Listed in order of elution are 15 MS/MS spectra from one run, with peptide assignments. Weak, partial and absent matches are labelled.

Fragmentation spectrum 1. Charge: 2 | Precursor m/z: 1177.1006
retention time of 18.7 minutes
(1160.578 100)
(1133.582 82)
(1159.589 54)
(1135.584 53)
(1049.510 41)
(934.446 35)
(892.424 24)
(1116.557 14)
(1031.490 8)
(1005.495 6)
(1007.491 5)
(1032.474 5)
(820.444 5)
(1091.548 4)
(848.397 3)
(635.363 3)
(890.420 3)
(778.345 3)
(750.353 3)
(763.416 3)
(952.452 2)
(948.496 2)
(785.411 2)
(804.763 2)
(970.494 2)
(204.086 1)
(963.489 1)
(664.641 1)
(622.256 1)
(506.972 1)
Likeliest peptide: no confident match

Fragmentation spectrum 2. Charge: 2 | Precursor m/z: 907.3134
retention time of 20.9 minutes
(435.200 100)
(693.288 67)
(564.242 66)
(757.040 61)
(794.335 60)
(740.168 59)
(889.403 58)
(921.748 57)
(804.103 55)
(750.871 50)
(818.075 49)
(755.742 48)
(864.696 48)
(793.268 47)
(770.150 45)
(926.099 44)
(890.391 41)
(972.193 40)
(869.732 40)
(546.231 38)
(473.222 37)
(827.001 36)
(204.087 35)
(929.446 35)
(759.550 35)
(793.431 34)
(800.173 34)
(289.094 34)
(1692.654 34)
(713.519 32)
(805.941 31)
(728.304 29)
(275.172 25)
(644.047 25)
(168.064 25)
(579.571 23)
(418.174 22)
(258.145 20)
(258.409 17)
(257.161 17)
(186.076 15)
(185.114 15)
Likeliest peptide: none found

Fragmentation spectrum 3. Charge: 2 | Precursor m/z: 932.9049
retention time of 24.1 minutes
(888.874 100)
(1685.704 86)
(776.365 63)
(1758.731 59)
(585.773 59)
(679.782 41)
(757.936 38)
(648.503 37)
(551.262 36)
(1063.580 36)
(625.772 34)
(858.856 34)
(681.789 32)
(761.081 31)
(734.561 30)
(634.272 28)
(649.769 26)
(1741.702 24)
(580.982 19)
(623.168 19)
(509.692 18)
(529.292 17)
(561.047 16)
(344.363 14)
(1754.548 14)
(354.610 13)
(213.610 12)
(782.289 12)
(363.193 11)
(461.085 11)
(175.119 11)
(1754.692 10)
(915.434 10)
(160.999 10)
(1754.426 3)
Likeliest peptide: none found

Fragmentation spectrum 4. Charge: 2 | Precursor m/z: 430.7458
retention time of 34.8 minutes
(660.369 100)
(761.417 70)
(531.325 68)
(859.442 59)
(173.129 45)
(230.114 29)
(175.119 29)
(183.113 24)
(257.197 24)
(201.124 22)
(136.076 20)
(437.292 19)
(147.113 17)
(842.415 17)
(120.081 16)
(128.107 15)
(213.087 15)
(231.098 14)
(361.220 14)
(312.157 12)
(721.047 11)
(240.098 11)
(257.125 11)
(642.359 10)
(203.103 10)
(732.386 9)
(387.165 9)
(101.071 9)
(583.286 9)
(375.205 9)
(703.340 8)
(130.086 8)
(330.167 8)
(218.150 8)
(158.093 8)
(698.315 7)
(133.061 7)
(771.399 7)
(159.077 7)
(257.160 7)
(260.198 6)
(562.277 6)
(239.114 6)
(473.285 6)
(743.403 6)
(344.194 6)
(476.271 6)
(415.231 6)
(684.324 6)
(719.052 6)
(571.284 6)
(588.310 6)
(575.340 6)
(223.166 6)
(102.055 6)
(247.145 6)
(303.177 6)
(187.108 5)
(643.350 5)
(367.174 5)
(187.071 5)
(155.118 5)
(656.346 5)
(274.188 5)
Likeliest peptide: VTEVASVR - 0.90
Assignments:
y1 175.12
y2 274.19
y3 361.22
y5 531.33
y6 660.37
y7 761.42
b2 201.12
b3 330.17
y1-17 158.09
y2-17 257.16
y3-17 344.19
y4-17 415.23
y6-18 642.36
y7-18 743.40
b2-18 183.11
b3-18 312.16
a2 173.13
internal AS 159.08
internal SV 187.11
internal TE-28 203.10
internal TE-18 213.09
internal TE 231.10
imm(E) 102.06

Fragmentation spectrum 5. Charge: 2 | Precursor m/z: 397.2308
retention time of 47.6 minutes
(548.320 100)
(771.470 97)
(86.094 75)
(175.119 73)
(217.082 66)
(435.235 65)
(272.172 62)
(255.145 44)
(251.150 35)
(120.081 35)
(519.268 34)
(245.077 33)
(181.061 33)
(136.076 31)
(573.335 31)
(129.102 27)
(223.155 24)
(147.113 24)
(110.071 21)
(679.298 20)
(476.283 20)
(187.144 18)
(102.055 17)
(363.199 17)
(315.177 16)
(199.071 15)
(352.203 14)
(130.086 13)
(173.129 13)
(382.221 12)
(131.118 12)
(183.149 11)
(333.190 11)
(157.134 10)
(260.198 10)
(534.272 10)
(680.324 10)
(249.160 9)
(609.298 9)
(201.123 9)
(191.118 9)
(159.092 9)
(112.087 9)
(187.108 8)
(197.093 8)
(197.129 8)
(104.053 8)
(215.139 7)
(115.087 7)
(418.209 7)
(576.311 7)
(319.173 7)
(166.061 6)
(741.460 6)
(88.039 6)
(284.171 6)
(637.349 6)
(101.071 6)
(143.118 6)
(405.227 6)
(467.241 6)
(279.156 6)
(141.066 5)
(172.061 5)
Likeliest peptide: no confident match

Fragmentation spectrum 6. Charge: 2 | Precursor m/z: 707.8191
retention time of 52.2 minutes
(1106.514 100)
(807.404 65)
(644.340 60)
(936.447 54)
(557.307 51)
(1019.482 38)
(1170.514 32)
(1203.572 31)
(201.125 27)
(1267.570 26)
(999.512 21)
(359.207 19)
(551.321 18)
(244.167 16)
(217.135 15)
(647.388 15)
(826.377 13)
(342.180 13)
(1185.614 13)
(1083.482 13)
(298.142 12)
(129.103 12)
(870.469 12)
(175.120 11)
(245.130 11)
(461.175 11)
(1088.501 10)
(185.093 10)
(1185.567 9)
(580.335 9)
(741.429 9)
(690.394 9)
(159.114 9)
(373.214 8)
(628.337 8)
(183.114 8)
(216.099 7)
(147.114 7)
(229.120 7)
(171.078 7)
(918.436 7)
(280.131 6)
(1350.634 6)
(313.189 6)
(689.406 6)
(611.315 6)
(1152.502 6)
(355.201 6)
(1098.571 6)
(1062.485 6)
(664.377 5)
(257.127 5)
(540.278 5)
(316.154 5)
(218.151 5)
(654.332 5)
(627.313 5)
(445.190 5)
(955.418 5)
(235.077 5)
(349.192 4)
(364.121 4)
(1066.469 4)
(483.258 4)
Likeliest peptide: FPSM(ox)EYSPTPSR - 0.90
Assignments:
y1 175.12
y3 359.21
y5 557.31
y6 644.34
y7 807.40
y8 936.45
y9 1083.48
y10 1170.51
y11 1267.57
b2 245.13
y3-17 342.18
y5-17 540.28
y6-17 627.31
y8-18 918.44
y9-64 1019.48
y10-64 1106.51
y10-18 1152.50
y11-64 1203.57
a2 217.14
internal PS 185.09
internal SM(ox) 235.08
internal SM(ox)E 364.12
internal PSM(ox)E 461.18
Further peaks fit a co-eluting peptide: EVSVEEIQQQPK (2+), giving y1 147.11, b2 229.12, y2 244.17, b3 316.15, y6 741.43, y7 870.47, y8 999.51, y10 1185.61

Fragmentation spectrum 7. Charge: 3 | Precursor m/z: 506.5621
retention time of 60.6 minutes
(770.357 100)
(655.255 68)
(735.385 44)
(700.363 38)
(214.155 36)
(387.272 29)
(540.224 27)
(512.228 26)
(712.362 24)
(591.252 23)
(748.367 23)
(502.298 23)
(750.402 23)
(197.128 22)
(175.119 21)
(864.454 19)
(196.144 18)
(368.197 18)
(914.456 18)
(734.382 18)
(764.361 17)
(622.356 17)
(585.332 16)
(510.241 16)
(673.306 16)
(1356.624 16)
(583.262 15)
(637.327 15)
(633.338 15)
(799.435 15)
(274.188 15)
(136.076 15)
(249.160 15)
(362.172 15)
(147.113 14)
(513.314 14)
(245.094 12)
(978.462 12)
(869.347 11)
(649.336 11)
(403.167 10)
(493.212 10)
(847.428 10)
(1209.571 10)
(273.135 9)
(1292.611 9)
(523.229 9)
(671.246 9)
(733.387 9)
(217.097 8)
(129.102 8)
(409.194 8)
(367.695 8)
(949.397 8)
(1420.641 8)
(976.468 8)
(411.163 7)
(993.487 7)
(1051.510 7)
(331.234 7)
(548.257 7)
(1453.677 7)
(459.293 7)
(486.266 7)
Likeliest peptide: unknown

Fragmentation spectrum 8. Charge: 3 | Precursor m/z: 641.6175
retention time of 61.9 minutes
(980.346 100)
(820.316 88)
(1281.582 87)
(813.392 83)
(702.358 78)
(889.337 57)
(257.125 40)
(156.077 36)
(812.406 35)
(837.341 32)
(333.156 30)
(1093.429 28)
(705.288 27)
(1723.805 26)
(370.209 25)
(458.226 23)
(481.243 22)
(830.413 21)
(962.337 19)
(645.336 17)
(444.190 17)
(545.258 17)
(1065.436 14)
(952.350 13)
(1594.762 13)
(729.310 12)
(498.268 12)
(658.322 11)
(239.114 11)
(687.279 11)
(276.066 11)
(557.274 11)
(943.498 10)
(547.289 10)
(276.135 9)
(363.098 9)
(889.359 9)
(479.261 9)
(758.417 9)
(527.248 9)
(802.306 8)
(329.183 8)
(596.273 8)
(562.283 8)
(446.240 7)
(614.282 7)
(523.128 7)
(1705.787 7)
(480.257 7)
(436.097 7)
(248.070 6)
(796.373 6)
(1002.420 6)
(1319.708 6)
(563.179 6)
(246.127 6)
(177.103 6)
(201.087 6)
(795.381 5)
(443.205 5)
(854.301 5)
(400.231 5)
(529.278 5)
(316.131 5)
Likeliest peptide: no confident match

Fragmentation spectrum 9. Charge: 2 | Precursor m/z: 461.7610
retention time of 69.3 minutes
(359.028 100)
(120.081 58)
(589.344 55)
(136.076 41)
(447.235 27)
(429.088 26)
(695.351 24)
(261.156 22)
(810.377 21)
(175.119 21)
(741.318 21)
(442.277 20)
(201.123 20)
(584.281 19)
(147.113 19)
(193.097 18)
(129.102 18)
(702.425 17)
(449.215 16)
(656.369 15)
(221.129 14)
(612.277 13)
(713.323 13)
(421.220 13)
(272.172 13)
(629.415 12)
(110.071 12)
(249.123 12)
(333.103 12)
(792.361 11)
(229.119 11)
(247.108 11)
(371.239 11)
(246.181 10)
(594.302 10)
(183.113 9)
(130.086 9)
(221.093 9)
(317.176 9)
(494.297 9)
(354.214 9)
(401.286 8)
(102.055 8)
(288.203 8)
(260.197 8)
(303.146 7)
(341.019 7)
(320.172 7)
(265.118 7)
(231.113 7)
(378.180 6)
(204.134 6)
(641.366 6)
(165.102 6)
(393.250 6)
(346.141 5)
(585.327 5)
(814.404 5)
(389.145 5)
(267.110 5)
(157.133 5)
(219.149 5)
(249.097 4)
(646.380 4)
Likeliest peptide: GYIFAPVR - 0.85
Assignments:
y1 175.12
y3 371.24
y4 442.28
y5 589.34
y6 702.43
b2 221.09
y3-17 354.21
a2 193.10
imm(F) 120.08
imm(Y) 136.08
Further peaks fit a co-eluting peptide: LDTFWGGK (2+), giving y1 147.11, y2 204.13, b2 229.12, y3 261.16, y4 447.24, y5 594.30, y6 695.35, y7 810.38

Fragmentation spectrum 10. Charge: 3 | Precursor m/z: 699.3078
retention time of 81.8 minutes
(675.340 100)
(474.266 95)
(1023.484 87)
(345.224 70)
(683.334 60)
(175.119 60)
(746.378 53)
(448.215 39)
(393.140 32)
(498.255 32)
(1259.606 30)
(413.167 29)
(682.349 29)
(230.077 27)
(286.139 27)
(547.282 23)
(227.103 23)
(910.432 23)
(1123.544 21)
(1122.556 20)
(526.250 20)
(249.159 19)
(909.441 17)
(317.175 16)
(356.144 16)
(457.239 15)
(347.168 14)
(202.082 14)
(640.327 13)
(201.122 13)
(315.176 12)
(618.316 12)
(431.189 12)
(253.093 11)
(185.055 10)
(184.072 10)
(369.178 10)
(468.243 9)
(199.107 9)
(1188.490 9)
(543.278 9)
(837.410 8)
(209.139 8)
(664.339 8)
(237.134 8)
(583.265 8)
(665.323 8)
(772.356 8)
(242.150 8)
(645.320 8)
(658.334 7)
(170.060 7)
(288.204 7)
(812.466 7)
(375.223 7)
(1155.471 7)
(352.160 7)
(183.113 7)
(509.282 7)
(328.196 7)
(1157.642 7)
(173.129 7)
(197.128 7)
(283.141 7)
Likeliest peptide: no reliable match

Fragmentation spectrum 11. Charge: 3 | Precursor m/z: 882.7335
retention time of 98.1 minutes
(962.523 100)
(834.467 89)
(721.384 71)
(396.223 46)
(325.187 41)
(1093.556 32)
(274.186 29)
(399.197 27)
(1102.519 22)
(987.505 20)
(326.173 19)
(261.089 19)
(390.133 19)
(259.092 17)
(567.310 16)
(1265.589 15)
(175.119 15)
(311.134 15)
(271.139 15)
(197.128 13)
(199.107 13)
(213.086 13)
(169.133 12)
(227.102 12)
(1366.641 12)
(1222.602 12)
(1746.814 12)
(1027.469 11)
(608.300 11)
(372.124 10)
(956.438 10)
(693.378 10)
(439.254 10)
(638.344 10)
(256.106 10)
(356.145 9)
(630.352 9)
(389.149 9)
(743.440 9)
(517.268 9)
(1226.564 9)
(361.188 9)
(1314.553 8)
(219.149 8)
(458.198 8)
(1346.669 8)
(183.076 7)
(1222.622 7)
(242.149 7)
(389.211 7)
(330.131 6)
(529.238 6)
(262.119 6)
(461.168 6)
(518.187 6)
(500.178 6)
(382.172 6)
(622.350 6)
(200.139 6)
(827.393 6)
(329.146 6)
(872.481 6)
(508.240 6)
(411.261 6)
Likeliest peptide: none found

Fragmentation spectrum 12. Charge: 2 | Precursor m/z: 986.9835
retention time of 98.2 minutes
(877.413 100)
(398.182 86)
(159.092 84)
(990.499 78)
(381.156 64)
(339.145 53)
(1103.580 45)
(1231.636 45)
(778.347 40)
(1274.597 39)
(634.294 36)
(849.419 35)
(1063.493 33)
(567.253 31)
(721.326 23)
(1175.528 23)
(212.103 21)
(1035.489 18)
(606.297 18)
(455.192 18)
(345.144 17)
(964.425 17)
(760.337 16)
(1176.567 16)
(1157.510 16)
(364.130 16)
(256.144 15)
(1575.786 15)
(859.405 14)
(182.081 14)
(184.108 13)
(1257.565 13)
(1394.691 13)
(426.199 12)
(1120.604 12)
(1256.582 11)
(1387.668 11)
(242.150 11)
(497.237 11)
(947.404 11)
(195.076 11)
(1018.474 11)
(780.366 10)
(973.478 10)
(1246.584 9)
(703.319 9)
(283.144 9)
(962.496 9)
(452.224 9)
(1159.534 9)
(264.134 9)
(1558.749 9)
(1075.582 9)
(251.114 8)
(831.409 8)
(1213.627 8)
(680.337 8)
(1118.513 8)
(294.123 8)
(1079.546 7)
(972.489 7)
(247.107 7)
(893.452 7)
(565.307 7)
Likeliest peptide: not identified

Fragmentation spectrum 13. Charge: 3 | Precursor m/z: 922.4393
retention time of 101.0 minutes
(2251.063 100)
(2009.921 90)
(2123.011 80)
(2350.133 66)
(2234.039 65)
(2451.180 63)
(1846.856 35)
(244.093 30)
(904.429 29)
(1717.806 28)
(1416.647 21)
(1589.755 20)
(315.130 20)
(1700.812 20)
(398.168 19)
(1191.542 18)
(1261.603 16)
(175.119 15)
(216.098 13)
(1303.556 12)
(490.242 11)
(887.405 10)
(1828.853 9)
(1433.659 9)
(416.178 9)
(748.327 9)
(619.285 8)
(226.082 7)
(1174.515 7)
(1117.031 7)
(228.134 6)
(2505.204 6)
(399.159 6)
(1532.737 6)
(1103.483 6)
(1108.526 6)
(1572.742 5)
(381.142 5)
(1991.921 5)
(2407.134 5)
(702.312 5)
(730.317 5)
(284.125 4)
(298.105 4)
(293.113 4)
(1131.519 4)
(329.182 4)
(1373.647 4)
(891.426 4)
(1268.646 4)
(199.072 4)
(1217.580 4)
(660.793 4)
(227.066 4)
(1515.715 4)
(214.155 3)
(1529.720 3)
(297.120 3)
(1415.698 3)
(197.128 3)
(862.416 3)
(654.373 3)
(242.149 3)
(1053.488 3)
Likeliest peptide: not identified

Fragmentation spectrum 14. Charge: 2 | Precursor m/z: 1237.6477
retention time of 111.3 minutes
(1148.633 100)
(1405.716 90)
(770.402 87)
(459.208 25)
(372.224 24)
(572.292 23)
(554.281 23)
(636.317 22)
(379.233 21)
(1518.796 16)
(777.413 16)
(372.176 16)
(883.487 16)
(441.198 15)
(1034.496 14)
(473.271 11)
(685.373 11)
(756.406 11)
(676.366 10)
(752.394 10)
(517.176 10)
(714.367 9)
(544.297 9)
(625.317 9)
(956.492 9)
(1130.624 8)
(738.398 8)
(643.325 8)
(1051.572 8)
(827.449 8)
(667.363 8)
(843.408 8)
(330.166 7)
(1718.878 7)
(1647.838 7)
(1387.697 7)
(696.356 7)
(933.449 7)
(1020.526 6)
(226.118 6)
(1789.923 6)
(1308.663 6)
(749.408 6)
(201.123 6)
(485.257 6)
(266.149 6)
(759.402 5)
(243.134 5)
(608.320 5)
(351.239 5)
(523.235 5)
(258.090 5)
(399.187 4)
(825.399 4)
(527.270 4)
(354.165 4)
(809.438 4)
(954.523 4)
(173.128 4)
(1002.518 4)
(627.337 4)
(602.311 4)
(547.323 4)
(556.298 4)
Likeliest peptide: DDLDILASLVGKSLTEVGTTPDSK - 0.60
Assignments:
y9 933.45
y10 1034.50
y15 1518.80
b8 843.41
b9 956.49
b8-18 825.40

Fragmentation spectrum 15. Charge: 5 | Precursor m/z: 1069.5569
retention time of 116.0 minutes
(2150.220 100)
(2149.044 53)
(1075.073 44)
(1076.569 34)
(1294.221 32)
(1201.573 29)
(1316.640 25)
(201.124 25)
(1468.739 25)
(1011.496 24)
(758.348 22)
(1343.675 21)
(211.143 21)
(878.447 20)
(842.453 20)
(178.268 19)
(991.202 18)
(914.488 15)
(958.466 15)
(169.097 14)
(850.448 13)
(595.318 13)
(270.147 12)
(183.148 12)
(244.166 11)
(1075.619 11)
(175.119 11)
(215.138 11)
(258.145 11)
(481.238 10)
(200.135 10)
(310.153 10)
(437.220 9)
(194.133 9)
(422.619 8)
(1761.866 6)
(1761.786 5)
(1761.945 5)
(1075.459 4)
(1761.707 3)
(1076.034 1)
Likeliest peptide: no peptide assigned

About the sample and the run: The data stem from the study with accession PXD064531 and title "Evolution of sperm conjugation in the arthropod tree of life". Conditions of this sample: organism: Cuerna striata; material: spermatostyles (pooled from several males); extract: SDS-PAGE gel slice, in-gel tryptic digest; fraction: gel slice 2. For digestion, trypsin was used. Tandem mass spectra were obtained on Orbitrap Fusion Lumos.